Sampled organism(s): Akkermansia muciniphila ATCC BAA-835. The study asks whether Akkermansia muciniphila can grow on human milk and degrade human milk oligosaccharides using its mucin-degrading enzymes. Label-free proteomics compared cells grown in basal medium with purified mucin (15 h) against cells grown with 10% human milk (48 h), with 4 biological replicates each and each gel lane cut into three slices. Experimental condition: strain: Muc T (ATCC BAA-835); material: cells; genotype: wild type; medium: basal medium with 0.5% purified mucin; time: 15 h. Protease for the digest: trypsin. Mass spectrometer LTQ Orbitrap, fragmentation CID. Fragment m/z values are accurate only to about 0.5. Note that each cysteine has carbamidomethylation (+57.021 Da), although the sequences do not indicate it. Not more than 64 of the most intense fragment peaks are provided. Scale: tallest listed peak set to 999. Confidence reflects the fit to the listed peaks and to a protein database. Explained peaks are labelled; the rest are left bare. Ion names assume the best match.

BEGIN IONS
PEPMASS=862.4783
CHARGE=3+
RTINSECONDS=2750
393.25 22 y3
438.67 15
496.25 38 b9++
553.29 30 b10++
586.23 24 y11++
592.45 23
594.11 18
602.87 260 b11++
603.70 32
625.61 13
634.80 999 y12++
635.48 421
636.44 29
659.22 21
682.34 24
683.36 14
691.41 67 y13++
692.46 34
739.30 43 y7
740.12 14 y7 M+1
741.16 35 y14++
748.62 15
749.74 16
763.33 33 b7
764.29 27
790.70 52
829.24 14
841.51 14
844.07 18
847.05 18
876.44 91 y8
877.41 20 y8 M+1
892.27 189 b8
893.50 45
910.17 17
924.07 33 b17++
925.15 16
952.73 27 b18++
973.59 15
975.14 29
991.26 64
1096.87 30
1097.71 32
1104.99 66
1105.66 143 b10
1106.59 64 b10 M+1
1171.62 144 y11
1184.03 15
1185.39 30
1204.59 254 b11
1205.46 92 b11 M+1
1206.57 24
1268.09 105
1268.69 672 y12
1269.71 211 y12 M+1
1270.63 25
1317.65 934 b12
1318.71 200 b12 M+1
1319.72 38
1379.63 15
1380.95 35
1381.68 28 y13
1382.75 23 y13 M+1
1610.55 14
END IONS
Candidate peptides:
* [Gln->pyro-Glu]-QLRPLTAEVNVLPPVVHGSAMFAR | high
Calculated mass: 2584.3948 Da
Mass error: +7.1 ppm
Matched intensity: 77%
Protein: Polyribonucleotide nucleotidyltransferase (pnp, B2UNA9)
Position in protein: 322-345
Measured neutral mass: 2584.413 Da